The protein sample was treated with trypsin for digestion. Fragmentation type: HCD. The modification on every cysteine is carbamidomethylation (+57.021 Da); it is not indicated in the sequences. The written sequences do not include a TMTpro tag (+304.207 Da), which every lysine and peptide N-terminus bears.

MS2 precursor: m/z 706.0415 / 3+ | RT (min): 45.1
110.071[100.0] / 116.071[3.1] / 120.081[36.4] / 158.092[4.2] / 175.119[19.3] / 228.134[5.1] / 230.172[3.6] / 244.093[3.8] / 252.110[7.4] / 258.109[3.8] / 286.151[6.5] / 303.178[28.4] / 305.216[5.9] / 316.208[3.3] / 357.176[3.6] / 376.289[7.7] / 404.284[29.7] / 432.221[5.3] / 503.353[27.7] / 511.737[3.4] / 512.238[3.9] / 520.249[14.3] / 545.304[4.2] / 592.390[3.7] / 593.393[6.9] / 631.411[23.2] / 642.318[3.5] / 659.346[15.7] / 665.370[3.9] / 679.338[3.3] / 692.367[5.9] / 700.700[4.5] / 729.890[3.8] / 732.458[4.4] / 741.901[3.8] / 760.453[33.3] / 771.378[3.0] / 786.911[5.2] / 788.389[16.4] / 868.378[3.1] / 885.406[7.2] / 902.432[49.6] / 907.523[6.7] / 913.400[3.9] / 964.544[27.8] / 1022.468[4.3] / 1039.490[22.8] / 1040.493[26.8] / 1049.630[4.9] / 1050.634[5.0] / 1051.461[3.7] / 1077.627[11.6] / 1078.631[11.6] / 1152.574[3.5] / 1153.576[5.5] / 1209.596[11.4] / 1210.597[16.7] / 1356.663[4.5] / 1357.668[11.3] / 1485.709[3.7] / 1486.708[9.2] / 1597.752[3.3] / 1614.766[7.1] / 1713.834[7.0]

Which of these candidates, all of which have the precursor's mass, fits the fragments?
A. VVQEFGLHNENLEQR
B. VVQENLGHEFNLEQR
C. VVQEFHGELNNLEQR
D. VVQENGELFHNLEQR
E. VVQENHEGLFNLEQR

A fits best. Matching the b and y ions to the spectrum gives 20 for A, 11 for B, 13 for C, 11 for D and 11 for E.

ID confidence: high, 99%
Assigned peaks: imm(H) (110.07) | imm(F) (120.08) | y1-NH3 (158.09) | y1 (175.12) | internal-VQ (228.13) | internal-NE (244.09) | internal-HN (252.11) | internal-QE (258.11) | y2-NH3 (286.15) | y2 (303.18) | tag ion (305.22) | internal-VQE (357.18) | a1 (376.29) | b1 (404.28) | y3 (432.22) | b2 (503.35) | y8-NH3^2 (511.74) | y8-NH3^2 iso1 (512.24) | y8^2 (520.25) | y4 (545.30) | b3 (631.41) | y5-NH3 (642.32) | y5 (659.35) | a4 (732.46) | b4 (760.45) | y6 (788.39) | y7-NH3 (885.41) | y7 (902.43) | b5 (907.52) | b6 (964.54) | y8-NH3 (1022.47) | y8 (1039.49) | y8 iso1 (1040.49) | a7 (1049.63) | a7 iso1 (1050.63) | b7 (1077.63) | b7 iso1 (1078.63) | y9 (1152.57) | y10 (1209.60) | y10 iso1 (1210.60) | y11 (1356.66) | y12 (1485.71)